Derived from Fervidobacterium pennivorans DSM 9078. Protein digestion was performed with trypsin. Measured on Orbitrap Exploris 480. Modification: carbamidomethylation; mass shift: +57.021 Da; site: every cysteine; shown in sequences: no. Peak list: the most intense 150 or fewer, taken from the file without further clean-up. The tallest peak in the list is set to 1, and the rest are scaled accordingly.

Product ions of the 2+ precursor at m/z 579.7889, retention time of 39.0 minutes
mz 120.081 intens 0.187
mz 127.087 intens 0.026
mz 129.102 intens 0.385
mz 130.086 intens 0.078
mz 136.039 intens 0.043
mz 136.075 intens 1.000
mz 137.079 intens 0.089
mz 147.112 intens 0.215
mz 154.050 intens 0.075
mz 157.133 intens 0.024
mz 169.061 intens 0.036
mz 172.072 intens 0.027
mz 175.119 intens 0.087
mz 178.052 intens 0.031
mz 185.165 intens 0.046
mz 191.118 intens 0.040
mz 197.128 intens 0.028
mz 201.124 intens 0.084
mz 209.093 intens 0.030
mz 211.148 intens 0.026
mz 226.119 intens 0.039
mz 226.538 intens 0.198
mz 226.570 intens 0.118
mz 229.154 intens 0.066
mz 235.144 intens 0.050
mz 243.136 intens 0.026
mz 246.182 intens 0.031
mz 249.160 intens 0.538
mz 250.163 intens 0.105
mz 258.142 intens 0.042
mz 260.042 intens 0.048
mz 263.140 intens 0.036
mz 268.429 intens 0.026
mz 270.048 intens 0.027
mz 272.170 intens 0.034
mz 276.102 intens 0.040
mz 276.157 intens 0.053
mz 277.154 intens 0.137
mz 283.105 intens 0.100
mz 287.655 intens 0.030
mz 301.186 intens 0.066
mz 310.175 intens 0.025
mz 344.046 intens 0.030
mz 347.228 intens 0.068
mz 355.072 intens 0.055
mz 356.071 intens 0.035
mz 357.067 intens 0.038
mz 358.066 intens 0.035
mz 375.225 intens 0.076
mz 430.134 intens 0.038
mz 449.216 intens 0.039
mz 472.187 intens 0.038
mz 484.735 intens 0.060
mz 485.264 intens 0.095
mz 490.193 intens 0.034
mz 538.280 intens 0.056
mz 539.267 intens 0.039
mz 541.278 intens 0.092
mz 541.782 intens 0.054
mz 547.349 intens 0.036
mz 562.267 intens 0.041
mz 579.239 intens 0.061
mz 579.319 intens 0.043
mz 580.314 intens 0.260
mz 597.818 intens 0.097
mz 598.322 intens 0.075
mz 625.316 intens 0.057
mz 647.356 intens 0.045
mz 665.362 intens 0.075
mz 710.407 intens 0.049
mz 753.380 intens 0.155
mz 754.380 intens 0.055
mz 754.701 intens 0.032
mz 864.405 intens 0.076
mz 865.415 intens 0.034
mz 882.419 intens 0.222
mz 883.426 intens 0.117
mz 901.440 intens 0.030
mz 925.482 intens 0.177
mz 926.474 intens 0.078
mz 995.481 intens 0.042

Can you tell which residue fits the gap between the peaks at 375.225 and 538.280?
The peaks are 163.055 apart, matching tyrosine (Y) with residue mass 163.063.

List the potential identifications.
YLEGASYVEK
Match confidence: almost certain
Next best: none found

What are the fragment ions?
- 147.112: y1+
- 276.157: y2+
- 375.225: y3+
- 538.280: y4+
- 625.316: y5+
- 753.380: y7+
- 882.419: y8+
- 277.154: b2+
- 129.102: y1-H2O+
- 130.086: y1-NH3+
- 258.142: y2-H2O+
- 864.405: y8-H2O+
- 249.160: a2+
- 235.144: int YV-CO
- 263.140: int YV
- 136.075: immonium Y
- 137.079: immonium Y iso1
- 250.163: a2+ iso1
- 754.380: y7+ iso1
- 865.415: y8-H2O+ iso1
- 883.426: y8+ iso1